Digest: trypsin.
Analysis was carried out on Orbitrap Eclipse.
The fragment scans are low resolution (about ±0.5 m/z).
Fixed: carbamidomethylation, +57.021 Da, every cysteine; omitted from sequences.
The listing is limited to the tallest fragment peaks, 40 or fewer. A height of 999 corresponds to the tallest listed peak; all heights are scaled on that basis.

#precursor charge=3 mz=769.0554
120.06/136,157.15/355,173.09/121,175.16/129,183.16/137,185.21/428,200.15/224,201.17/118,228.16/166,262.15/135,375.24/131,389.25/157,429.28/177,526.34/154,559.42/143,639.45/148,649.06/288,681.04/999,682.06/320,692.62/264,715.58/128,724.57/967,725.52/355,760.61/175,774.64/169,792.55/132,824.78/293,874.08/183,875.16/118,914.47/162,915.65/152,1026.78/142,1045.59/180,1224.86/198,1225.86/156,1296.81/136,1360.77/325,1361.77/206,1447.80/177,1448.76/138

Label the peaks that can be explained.
175.16 = y1; 389.25 = y3; 526.34 = y4; 639.45 = y5; 914.47 = y7; 1045.59 = y8; 1360.77 = y11; 681.04 = y11++; 1447.80 = y12; 724.57 = y12++; 874.08 = y15++; 185.21 = b2; 559.42 = b5; 715.58 = y12-H2O++; 157.15 = y1-H2O or a2; 120.06 = Imm-F; 1361.77 = y11 13C; 1448.76 = y12 13C

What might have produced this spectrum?
AILNFVTVSPAM[Oxidation]MCDLHTLR - 85%; alternatively AILNFVTVSPAMM[Oxidation]CDLHTLR - 15%

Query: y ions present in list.
y1, y3, y4, y5, y7, y8, y11, y12 and y15.